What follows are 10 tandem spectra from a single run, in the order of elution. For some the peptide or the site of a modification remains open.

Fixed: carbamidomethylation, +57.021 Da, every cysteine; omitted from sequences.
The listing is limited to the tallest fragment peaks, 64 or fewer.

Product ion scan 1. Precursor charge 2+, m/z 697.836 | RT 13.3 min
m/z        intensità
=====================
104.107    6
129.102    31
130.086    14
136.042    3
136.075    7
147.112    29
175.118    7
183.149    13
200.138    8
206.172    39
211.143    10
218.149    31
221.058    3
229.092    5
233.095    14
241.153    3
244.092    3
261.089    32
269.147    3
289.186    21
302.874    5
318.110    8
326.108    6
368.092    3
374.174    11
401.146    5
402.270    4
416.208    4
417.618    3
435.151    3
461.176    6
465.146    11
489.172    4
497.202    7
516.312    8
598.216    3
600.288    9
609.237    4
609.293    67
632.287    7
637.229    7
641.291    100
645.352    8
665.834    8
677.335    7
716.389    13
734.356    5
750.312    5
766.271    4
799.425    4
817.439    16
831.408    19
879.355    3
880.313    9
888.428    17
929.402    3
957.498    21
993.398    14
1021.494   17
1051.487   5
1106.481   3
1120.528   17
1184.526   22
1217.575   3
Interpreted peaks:
  129.102 y1-H2O
  130.086 y1-NH3
  147.112 y1
  183.149 a2
  200.138 y2-H2O
  211.143 b2
  218.149 y2
  221.058 int M(diox)G
  233.095 int PM(diox)-CO
  244.092 int EN
  261.089 int PM(diox)
  289.186 y3
  318.110 int PM(diox)G
  368.092 int M(diox)GM(ox)
  374.174 b3
  402.270 y4
  465.146 int PM(diox)GM(ox)
  516.312 y5
  609.293 y12-CH4SO(2+)
  632.287 y12-H2O(2+)
  637.229 int PM(diox)GM(ox)TA
  641.291 y12(2+)
  645.352 y6
  665.834 precursor-CH4SO(2+)
  716.389 y7
  750.312 b7
  799.425 y8-H2O
  817.439 y8
  879.355 b8
  929.402 b9-CH4SO
  957.498 y10-CH4SO
  993.398 b9
  1021.494 y10
  1106.481 b10
  1120.528 y11-CH4SO
  1184.526 y11
  1217.575 y12-CH4SO
Best match: LPM(diox)GM(ox)TAENLAAK (prob. 90%)
Calculated monoisotopic mass: 1393.6581 Da
Taxon: Mus musculus

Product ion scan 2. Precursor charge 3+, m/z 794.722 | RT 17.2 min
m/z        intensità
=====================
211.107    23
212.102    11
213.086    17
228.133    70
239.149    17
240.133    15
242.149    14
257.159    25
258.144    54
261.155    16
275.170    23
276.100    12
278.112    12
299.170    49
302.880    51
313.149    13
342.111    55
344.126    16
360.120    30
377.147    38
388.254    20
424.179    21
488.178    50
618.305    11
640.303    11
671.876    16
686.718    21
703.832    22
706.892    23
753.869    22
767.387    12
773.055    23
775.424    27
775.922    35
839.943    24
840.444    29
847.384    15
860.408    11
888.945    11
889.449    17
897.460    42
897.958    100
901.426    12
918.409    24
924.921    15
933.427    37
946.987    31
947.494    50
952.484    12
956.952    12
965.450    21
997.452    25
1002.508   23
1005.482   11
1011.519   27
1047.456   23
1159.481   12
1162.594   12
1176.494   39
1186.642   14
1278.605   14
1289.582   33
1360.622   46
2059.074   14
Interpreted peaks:
  212.102 b2-H2O
  213.086 b2-NH3
  258.144 y2-NH3
  275.170 y2
  344.126 b3-NH3
  388.254 y3
  671.876 y11(2+)
  775.922 y13(2+)
  840.444 y14(2+)
  860.408 b15-NH3(2+)
  888.945 y15-H2O(2+)
  889.449 y15-NH3(2+)
  897.958 y15(2+)
  924.921 b16-NH3(2+)
  947.494 y16(2+)
  1002.508 y17-H2O(2+)
  1011.519 y17(2+)
  1186.642 y10
Best match: QTMQVDEHARPQTTLEQ(deam)LQK (prob. 55%) / QTMQVDEHARPQ(deam)TTLEQLQK (prob. 40%)
Taxon: Mus musculus

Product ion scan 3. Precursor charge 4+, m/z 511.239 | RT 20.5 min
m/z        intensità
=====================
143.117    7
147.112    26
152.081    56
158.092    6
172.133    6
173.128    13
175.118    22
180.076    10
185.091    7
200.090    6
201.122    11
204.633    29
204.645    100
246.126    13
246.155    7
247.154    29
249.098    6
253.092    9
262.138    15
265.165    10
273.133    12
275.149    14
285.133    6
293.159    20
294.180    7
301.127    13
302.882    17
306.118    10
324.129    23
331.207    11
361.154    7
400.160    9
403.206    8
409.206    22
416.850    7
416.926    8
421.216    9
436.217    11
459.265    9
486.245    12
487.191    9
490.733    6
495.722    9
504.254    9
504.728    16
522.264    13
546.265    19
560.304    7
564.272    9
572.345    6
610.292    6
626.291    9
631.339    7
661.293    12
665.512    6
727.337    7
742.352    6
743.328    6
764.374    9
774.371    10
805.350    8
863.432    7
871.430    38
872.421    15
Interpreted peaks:
  147.112 y1
  152.081 a1
  180.076 b1
  262.138 y2
  265.165 a2
  275.149 b2-H2O
  293.159 b2
  306.118 int GEH-H2O
  324.129 int GEH
  400.160 int DHF
  403.206 b3-H2O
  409.206 y3
  421.216 b3
  436.217 y7(2+)
  487.191 int YGEH
  495.722 b8-H2O(2+)
  504.254 b4-H2O
  504.728 b8(2+)
  522.264 b4
  546.265 y4
  610.292 int PLDHF
  661.293 y5
  742.352 b6
  774.371 y6
  871.430 y7
Best match: (ac)-HLQTYGEHYPLDHFDK (prob. 90%)
Calculated monoisotopic mass: 2040.9330 Da
Taxon: Mus musculus

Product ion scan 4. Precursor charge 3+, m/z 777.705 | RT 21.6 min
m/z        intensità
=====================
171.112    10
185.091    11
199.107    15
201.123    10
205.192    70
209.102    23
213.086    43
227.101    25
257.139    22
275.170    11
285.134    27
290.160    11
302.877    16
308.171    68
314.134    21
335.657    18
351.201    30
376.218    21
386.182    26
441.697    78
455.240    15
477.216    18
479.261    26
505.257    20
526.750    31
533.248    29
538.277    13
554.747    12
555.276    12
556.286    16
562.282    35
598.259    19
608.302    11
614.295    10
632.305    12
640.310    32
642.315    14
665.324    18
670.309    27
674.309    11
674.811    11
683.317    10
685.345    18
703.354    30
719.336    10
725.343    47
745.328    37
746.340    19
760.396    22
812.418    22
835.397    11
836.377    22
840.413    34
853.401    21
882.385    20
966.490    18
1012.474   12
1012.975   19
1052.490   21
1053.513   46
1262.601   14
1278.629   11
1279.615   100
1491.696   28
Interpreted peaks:
  171.112 b2
  185.091 int PD-CO
  199.107 int PE-CO
  201.123 int SL
  209.102 int AH
  213.086 int PD
  227.101 int PE
  257.139 int HF-CO
  275.170 y2
  285.134 int HF
  290.160 b3-H2O
  308.171 b3
  314.134 int PES
  376.218 y3
  386.182 int HFT
  455.240 b4
  505.257 y4
  526.750 b9(2+)
  533.248 int HFTF
  538.277 b5-H2O
  555.276 int PESLQ
  556.286 b5
  562.282 y5
  640.310 y11(2+)
  674.309 b12-H2O(2+)
  674.811 b12-H2O(2+) isotope
  683.317 b12(2+)
  685.345 b6-H2O
  703.354 b6
  725.343 y6
  812.418 a7
  835.397 y7-H2O
  836.377 y7-NH3
  840.413 b7
  853.401 y7
  966.490 y8
  1012.474 y17(2+)
  1012.975 y17(2+) isotope
  1052.490 b9
  1053.513 y9
  1279.615 y11
  1491.696 y13
Best match: VAHFTFHPDPESLQYGQ(deam)TQK (prob. 98%)
Calculated monoisotopic mass: 2330.0968 Da
Taxon: Mus musculus

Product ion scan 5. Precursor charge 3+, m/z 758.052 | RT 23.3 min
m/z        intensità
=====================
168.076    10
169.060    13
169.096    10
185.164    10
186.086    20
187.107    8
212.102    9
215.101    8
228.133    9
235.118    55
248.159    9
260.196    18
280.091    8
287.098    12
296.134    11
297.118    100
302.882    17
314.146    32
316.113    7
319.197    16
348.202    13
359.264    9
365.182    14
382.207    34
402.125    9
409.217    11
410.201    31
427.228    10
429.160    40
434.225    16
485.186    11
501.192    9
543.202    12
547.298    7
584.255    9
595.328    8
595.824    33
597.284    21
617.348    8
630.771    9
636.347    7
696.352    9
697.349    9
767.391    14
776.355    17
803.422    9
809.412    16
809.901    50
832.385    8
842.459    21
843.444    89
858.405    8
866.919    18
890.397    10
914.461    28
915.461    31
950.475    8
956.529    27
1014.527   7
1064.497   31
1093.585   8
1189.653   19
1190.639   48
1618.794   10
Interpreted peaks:
  168.076 b2-H2O
  169.060 b2-NH3
  186.086 b2
  212.102 int NP
  228.133 int IN
  235.118 int PH
  260.196 y2
  296.134 b3-H2O
  297.118 b3-NH3
  314.146 b3
  348.202 int PHL
  359.264 y3
  365.182 y6-NH3(2+)
  409.217 b4-H2O
  410.201 b4-NH3
  427.228 b4
  429.160 int PSED
  485.186 int PQ(deam)EE
  547.298 y9(2+)
  584.255 int PQ(deam)EEV
  595.824 y10(2+)
  617.348 y5
  636.347 b6-H2O
  809.901 y14(2+)
  843.444 y7
  858.405 y15-NH3(2+)
  866.919 y15(2+)
  914.461 y16-H2O(2+)
  956.529 y8
  1064.497 b10-H2O
  1093.585 y9
  1190.639 y10
  1618.794 y14
Best match: QGQIINPSEDPHLPQ(deam)EEVLK (prob. 95%)
Calculated monoisotopic mass: 2271.1383 Da
Taxon: Mus musculus

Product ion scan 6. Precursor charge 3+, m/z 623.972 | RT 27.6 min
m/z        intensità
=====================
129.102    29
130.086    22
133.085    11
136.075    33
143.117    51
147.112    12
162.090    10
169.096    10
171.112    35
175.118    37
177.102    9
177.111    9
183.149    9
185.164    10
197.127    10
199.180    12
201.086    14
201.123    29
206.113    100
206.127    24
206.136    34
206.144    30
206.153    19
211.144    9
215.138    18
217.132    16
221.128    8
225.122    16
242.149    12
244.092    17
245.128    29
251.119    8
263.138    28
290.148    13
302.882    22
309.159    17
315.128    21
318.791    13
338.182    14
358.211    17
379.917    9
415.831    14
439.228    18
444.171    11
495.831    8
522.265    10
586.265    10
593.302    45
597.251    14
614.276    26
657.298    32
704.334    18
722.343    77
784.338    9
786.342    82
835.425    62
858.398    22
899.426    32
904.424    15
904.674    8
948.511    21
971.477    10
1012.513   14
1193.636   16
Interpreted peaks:
  136.075 Y immonium
  143.117 a2
  171.112 b2
  175.118 y1
  242.149 b3
  315.128 int AEN
  338.182 y2
  358.211 int PFL
  439.228 y3
  444.171 int AENQ(deam)
  522.265 y4-CH4SO
  586.265 y4
  593.302 y5-CH4SO
  597.251 b6-NH3
  614.276 b6
  657.298 y5
  722.343 y6-CH4SO
  786.342 y6
  835.425 y7-CH4SO
  858.398 b8
  899.426 y7
  948.511 y8-CH4SO
  971.477 b9
  1012.513 y8
Best match: AVAENQ(deam)PFLIEAM(ox)TYR (prob. 55%) / AVAEN(deam)QPFLIEAM(ox)TYR (prob. 40%)
Taxon: Mus musculus

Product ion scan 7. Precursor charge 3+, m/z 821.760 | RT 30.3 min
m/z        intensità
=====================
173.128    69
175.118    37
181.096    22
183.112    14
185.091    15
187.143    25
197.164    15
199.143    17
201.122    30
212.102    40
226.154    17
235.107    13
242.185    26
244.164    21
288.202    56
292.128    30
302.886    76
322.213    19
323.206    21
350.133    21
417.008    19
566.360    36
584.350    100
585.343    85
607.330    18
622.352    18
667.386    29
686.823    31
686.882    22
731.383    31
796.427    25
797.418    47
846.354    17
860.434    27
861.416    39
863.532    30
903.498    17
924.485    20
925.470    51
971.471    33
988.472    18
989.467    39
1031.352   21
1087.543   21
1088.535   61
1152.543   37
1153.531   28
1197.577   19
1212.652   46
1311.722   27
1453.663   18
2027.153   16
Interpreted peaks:
  175.118 y1
  242.185 b2
  288.202 y2
  322.213 b3-NH3
  350.133 int FSD
  584.350 y5
  622.352 int PNPSLL
  667.386 y6-CH4SO
  731.383 y6
  796.427 y7-CH4SO
  860.434 y7
  863.532 b8
  925.470 y8-CH4SO
  971.471 y8-H2O
  989.467 y8
  1088.535 b19(2+)
  1152.543 y9
  1212.652 b11
  1311.722 b12
  1453.663 y12
Best match: LKPNPSLLFSDVYQ(deam)EM(ox)PAQLR (prob. 90%)
Calculated monoisotopic mass: 2462.2515 Da
Taxon: Mus musculus

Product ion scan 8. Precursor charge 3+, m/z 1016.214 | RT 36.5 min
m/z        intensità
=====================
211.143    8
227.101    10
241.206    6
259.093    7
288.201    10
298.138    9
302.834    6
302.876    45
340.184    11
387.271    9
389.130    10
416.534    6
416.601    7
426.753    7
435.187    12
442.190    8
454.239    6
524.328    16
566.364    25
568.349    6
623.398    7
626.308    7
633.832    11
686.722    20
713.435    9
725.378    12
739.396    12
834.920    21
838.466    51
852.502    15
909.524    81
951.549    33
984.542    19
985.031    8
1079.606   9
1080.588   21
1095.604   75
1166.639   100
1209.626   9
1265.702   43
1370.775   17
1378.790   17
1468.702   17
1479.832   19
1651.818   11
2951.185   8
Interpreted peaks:
  211.143 b2
  288.201 y2
  387.271 y3
  389.130 int EGSD
  426.753 y7(2+)
  524.328 y4
  623.398 y5
  626.308 int PLSQAE
  739.396 b7
  838.466 b8
  852.502 y7
  909.524 y8
  951.549 b9
  1079.606 b10
  1095.604 y9
  1166.639 y10
  1209.626 y22-H2O(2+)
  1265.702 y11
  1378.790 y12
  1479.832 y13
Best match: IPLSQAEVIQEGSDVTLVAWGTQVHVIR picked at isotope +1 (prob. 75%) / IPLSQAEVIQ(deam)EGSDVTLVAWGTQVHVIR (prob. 15%)
Taxon: Mus musculus

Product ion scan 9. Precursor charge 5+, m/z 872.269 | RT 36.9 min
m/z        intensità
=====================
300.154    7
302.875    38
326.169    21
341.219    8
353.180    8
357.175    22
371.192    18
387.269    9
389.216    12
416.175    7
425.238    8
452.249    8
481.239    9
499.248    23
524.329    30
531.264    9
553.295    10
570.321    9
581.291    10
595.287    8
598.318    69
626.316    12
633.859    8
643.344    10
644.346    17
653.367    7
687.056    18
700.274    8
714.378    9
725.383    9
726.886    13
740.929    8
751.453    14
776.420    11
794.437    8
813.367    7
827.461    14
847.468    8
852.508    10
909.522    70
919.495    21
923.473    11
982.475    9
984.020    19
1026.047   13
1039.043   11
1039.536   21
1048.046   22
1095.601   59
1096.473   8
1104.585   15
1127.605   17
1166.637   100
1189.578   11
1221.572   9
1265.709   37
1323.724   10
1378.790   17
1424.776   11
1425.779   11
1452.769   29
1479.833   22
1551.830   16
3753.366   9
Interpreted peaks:
  300.154 int AVE
  326.169 int PVE
  341.219 int VIQ
  353.180 b4-H2O
  357.175 int VEQ
  371.192 b4
  387.269 y3
  389.216 int PYK
  416.175 int SQAE
  425.238 int VPVE
  481.239 b5-H2O
  499.248 b5
  524.329 y4
  570.321 a6
  581.291 b6-NH3
  598.318 b6
  714.378 int PVEPYK
  751.453 y6
  776.420 b8-H2O
  794.437 b8
  847.468 y15(2+)
  852.508 y7
  909.522 y8
  919.495 y17(2+)
  923.473 b9
  984.020 y18(2+)
  1039.043 y19-H2O(2+)
  1039.536 y19-NH3(2+)
  1048.046 y19(2+)
  1095.601 y9
  1104.585 y20(2+)
  1166.637 y10
  1265.709 y11
  1378.790 y12
  1424.776 b13
  1425.779 b13 isotope
  1452.769 precursor(3+)
  1479.833 y13
Best match: AAVEQVPVEPYKIPLSQAEVIQEGSDVTLVAWGTQVHVIR picked at isotope +1 (prob. 95%)
Calculated monoisotopic mass: 4355.3165 Da
Taxon: Mus musculus

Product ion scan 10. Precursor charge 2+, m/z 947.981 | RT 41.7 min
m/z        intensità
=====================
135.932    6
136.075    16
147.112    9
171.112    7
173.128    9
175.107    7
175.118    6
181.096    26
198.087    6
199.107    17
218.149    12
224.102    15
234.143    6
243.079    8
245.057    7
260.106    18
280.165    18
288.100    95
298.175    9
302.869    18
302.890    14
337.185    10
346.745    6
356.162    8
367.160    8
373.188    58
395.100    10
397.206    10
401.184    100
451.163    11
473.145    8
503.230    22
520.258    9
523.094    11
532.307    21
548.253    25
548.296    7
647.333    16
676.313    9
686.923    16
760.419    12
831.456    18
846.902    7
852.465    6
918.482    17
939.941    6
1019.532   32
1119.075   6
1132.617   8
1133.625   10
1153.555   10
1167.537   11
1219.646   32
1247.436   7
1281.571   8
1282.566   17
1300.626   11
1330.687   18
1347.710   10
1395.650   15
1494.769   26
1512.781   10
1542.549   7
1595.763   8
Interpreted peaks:
  147.112 y1
  218.149 y2
  224.102 b2-CH4SO
  260.106 a2
  288.100 b2
  337.185 b3-CH4SO
  373.188 a3
  401.184 b3
  520.258 a4
  532.307 y5
  548.253 b4
  647.333 y6
  676.313 b5
  760.419 y7
  831.456 y8
  918.482 y9
  1019.532 y10
  1132.617 y11
  1133.625 y11 isotope
  1219.646 y12
  1330.687 y13-NH3
  1347.710 y13
  1494.769 y14
Best match: (+26)-M(ox)NLFQSITSALDNSLAK (prob. 90%)
Calculated monoisotopic mass: 1893.9506 Da
Taxon: Mus musculus

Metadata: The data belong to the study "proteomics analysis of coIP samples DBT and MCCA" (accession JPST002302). In terms of species, the sample is from Mus musculus. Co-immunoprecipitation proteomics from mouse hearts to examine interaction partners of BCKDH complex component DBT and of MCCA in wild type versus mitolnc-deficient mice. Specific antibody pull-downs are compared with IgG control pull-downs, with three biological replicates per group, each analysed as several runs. Sample details: genotype: wild type; treatment: anti-DBT antibody pull-down. Digested with trypsin. Recorded with HCD fragmentation (instrument: Q Exactive).